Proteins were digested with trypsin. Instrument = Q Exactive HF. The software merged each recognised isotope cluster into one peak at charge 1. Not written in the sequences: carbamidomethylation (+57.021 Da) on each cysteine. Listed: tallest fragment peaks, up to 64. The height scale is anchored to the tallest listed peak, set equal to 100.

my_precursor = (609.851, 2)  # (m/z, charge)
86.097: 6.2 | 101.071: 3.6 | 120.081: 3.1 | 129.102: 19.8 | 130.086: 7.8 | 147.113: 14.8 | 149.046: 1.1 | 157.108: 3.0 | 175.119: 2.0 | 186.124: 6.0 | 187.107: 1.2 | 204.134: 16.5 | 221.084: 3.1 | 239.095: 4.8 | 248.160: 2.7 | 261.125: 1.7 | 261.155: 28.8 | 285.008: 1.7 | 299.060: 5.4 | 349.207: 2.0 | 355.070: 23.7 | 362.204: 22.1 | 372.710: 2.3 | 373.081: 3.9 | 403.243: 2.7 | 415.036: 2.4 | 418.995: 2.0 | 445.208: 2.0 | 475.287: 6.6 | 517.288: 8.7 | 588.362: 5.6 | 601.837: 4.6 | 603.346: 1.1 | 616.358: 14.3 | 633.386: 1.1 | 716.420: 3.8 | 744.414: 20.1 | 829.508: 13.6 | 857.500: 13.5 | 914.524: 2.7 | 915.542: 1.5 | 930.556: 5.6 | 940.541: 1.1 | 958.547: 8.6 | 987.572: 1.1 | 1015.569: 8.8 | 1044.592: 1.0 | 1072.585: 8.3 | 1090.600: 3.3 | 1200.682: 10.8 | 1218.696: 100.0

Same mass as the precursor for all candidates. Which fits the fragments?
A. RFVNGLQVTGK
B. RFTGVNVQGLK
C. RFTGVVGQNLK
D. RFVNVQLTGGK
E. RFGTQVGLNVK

The answer is D. The matched b and y ions number 8 for A, 3 for B, 3 for C, 15 for D and 3 for E.

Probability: 0.99
Ions assigned: [(1218.696, "precursor"), (261.155, "y3"), (362.204, "y4"), (744.414, "b6"), (129.102, "y1-H2O"), (204.134, "y2"), (147.113, "y1"), (616.358, "b5"), (829.508, "a7"), (857.500, "b7"), (1015.569, "b9"), (517.288, "b4"), (958.547, "b8"), (1072.585, "b10"), (130.086, "y1-NH3"), (475.287, "y5"), (86.097, "L/I immonium"), (186.124, "y2-H2O"), (588.362, "a5"), (930.556, "a8"), (716.420, "a6"), (101.071, "Q immonium"), (120.081, "F immonium"), (403.243, "b3"), (372.710, "b6 2+"), (187.107, "y2-NH3"), (987.572, "a9"), (603.346, "y6"), (940.541, "b8-H2O"), (1044.592, "y10-H2O")]